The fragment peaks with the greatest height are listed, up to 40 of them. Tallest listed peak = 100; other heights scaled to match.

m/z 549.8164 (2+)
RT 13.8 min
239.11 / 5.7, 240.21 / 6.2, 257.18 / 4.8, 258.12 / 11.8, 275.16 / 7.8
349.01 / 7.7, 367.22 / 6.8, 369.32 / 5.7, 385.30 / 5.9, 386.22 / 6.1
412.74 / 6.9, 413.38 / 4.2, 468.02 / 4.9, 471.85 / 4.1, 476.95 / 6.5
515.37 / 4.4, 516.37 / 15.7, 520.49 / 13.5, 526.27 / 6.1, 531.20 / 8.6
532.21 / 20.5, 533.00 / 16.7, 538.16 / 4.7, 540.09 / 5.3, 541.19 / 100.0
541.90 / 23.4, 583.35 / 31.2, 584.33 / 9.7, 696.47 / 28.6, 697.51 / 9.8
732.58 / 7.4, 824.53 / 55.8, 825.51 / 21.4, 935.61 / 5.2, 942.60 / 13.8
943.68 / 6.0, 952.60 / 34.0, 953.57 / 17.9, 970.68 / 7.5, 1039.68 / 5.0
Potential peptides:
#1 RPISELQQK	firm
Calculated mass: 1097.6193 Da; Intensity explained: 72%; Bond coverage: 6 of 8; Measured neutral mass: 1097.618 Da
Peak labels: 257.18 -> y2-H2O | 258.12 -> y2-NH3 | 275.16 -> y2 | 367.22 -> b3 | 385.30 -> y3-H2O | 386.22 -> y3-NH3 | 412.74 -> b7++ | 471.85 -> y8++ | 516.37 -> y4 | 541.19 -> parent-H2O++ | 583.35 -> b5 | 584.33 -> b5 13C | 696.47 -> b6 | 697.51 -> b6 13C | 732.58 -> y6 | 824.53 -> b7 | 825.51 -> b7 13C | 935.61 -> b8-NH3 | 942.60 -> y8 | 943.68 -> y8 13C | 952.60 -> b8 | 953.57 -> b8 13C

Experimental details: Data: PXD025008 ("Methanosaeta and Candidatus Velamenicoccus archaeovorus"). Sample details: run type: fraction series; organism: Methanosaeta and Candidatus Velamenicoccus archaeovorus (enrichment culture); material: cells; medium: methanogenic medium with limonene as carbon source; extract: 10 000 S pellet (10kS cells); fraction: gel slice 01. The protease here was trypsin. These are CID spectra acquired on LTQ Orbitrap Velos. Low-resolution MS/MS; allow 0.5 m/z on fragment masses.